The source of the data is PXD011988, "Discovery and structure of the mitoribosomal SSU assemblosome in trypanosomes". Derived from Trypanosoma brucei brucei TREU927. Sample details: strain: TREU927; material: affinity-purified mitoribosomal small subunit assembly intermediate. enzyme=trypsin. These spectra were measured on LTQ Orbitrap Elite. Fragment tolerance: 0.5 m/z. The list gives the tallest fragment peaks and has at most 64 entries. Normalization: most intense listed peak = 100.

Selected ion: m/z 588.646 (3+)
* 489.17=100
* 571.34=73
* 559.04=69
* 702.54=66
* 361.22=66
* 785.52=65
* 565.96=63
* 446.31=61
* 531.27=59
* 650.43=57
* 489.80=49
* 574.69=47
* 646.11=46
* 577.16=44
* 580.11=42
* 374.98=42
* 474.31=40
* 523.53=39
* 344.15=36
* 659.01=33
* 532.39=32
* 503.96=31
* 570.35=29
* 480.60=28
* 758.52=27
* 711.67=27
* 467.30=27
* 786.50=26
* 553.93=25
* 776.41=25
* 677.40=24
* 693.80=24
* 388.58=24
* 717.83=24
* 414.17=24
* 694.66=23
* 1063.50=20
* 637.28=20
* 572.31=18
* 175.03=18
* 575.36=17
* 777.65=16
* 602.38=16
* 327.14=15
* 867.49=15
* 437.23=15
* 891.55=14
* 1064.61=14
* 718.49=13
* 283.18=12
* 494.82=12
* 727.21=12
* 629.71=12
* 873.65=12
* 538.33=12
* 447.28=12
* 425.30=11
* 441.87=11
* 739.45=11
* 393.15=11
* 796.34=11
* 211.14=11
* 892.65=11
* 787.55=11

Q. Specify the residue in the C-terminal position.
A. R, arginine.

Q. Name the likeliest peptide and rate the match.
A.
1) FYRPLVDDGINLWR, high, 99%

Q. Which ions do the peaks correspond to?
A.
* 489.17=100 n/a
* 571.34=73 n/a
* 559.04=69 n/a
* 702.54=66 b12++
* 361.22=66 y2
* 785.52=65 n/a
* 565.96=63 n/a
* 446.31=61 b7++
* 531.27=59 n/a
* 650.43=57 n/a
* 489.80=49 n/a
* 574.69=47 n/a
* 646.11=46 b11++
* 577.16=44 n/a
* 580.11=42 n/a
* 374.98=42 n/a
* 474.31=40 y3
* 523.53=39 n/a
* 344.15=36 n/a
* 659.01=33 n/a
* 532.39=32 n/a
* 503.96=31 b8++
* 570.35=29 y4-H2O
* 480.60=28 n/a
* 758.52=27 y6
* 711.67=27 n/a
* 467.30=27 b3
* 786.50=26 n/a
* 553.93=25 n/a
* 776.41=25 b6
* 677.40=24 b5
* 693.80=24 n/a
* 388.58=24 n/a
* 717.83=24 n/a
* 414.17=24 n/a
* 694.66=23 n/a
* 1063.50=20 b9
* 637.28=20 n/a
* 572.31=18 n/a
* 175.03=18 y1
* 575.36=17 n/a
* 777.65=16 n/a
* 602.38=16 n/a
* 327.14=15 n/a
* 867.49=15 n/a
* 437.23=15 y7++ or b7-H2O++
* 891.55=14 b7
* 1064.61=14 b9 isotope
* 718.49=13 n/a
* 283.18=12 n/a
* 494.82=12 y8++ or b8-H2O++
* 727.21=12 n/a
* 629.71=12 n/a
* 873.65=12 n/a
* 538.33=12 n/a
* 447.28=12 n/a
* 425.30=11 n/a
* 441.87=11 n/a
* 739.45=11 n/a
* 393.15=11 n/a
* 796.34=11 n/a
* 211.14=11 n/a
* 892.65=11 b7 isotope
* 787.55=11 n/a

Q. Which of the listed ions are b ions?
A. b3, b5, b6, b7, b8, b9, b11 and b12.

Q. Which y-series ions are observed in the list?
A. y1, y2, y3 and y6.

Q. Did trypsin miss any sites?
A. None were missed.

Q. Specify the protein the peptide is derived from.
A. Large ribosomal subunit protein uL23m (Tb11.03.0260, Q387G3), residues 42 to 55.